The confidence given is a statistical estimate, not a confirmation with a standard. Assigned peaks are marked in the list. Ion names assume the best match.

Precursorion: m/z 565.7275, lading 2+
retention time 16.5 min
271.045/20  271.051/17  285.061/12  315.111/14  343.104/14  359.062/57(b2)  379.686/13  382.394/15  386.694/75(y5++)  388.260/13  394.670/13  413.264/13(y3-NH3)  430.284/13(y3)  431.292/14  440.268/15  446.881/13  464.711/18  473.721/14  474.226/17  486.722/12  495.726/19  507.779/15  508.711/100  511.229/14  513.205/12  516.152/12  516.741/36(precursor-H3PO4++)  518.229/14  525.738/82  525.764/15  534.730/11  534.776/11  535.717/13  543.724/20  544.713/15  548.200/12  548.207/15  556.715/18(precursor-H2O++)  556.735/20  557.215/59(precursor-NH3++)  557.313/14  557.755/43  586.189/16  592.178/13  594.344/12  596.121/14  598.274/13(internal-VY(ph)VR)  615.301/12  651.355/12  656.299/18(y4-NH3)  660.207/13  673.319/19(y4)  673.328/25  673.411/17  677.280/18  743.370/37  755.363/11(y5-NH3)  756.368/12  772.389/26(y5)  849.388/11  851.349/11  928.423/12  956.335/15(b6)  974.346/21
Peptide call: DY(ph)VY(ph)VRR
Certainty: very likely, 95%
Chemical formula: C44H69N13O18P2 | Calculated monoisotopic mass: 1129.4359 Da | Matched intensity: 28% | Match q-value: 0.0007 | Source protein: StAR-related lipid transfer protein 7, mitochondrial (STARD7, Q9NQZ5) | Position in protein: 227-233 | Order not fixed by the main ion series: D1-Y2, V5-R6

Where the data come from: The analysed material came from Homo sapiens. Sample conditions: strain: HEK293T; material: cell lysate; extract: TiO2 phosphopeptide enrichment. Digestion: trypsin.